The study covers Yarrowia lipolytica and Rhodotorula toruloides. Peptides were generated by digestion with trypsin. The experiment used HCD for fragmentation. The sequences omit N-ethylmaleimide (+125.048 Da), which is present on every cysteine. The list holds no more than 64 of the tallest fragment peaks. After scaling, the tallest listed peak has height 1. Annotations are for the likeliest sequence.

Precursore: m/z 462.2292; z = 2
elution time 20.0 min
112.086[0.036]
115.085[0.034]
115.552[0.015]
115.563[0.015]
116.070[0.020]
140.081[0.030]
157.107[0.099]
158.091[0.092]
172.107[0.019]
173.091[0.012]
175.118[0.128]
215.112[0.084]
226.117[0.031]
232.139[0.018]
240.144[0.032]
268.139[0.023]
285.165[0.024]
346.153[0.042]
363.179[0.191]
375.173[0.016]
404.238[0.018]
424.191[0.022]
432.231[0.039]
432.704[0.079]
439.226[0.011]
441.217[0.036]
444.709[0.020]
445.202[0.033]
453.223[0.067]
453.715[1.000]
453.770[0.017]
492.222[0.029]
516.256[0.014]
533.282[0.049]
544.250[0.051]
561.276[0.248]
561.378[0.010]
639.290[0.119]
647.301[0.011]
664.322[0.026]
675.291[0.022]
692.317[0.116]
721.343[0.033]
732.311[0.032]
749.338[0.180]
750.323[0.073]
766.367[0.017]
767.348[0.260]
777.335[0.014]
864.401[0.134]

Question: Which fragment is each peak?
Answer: y1 at 175.118 | y2 at 232.139 | y3 at 363.179 | y4 at 492.222 | y5 at 639.290 | y6 at 767.348 | b2 at 285.165 | b3 at 432.231 | b4 at 561.276 | b5 at 692.317 | b6 at 749.338 | b6²⁺ at 375.173 | y1-H2O at 157.107 | y1-NH3 at 158.091 | y2-NH3 at 215.112 | y3-NH3 at 346.153 | y6-NH3 at 750.323 | b2-NH3 at 268.139 | b4-NH3 at 544.250 | b5-NH3 at 675.291 | b6-NH3 at 732.311 | a3 at 404.238 | a4 at 533.282 | a5 at 664.322 | a6 at 721.343 | p-H2O²⁺ at 453.223 | p-NH3²⁺ at 453.715 | immonium R-NH3 at 112.086

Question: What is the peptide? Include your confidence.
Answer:
- RQFEMGR (0.99)

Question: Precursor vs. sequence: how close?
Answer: That is an error of -0.5 ppm, since the calculated m/z is 462.2294.

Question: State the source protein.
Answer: 40S ribosomal protein S8 (RHTO0S_10e04632g, A0A061BDN5, Rhodotorula toruloides), residues 25 to 31; number of other genes with the same peptide: 2.

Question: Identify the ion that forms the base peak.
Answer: For m/z 453.715, the assignment is p-NH3²⁺: the whole peptide after loss of ammonia.